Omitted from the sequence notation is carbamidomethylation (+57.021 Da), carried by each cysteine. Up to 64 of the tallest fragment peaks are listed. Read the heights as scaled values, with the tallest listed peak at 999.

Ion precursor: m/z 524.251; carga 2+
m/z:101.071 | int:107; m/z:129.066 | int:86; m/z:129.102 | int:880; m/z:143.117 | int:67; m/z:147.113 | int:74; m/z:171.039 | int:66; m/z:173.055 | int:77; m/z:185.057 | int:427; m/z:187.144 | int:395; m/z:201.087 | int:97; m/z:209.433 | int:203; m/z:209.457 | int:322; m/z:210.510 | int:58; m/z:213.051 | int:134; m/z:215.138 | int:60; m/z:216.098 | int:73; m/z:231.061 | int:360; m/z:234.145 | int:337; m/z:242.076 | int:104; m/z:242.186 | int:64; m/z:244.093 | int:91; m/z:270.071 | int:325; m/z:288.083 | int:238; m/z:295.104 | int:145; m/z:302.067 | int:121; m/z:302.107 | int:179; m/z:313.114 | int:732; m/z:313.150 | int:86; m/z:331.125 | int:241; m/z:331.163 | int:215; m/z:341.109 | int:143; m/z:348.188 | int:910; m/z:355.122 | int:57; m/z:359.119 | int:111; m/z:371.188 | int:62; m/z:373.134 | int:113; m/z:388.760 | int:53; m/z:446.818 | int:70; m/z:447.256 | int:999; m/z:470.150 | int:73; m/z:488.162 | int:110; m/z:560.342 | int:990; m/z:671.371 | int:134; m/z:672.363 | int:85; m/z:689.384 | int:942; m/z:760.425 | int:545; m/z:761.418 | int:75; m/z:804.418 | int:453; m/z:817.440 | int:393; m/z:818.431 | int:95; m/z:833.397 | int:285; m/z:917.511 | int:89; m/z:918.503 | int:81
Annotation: 147.113 (y1 +K); 234.145 (y2 +S); 348.188 (y3 +N); 447.256 (y4 +V); 560.342 (y5 +I); 689.384 (y6 +E); 760.425 (y7 +A); 817.440 (y8 +G); 231.061 (b2 +DN[Deamidated]); 288.083 (b3 +G); 359.119 (b4 +A); 488.162 (b5 +E); 129.102 (y1-H2O); 331.163 (y3-NH3); 671.371 (y6-H2O); 213.051 (b2-H2O); 270.071 (b3-H2O); 341.109 (b4-H2O); 470.150 (b5-H2O); 331.125 (a4); 101.071 (GA-CO internal); 129.066 (GA internal); 173.055 (N[Deamidated]G internal); 201.087 (AE internal); 244.093 (N[Deamidated]GA internal); 373.134 (N[Deamidated]GAE internal)
Suggested sequence: DN[Deamidated]GAEIVNSK (0.98)
Mods: deamidation on N2
Calculated mass: 1046.4880 Da
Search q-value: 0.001
Protein match: Small ribosomal subunit protein bS6 (rpsF, A0A3Q8C882)
Residues whose order the peaks leave open: D1-N2

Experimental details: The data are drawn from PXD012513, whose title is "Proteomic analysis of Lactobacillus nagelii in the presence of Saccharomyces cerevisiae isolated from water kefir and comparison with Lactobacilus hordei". Recorded for this sample: organism: Liquorilactobacillus hordei; strain: TMW 1.1822; material: whole culture cells; treatment: none (single culture); time: 10 hour; medium: water kefir medium. Enzymatic digestion was performed using trypsin. Instrument: Q Exactive HF; fragmentation: HCD.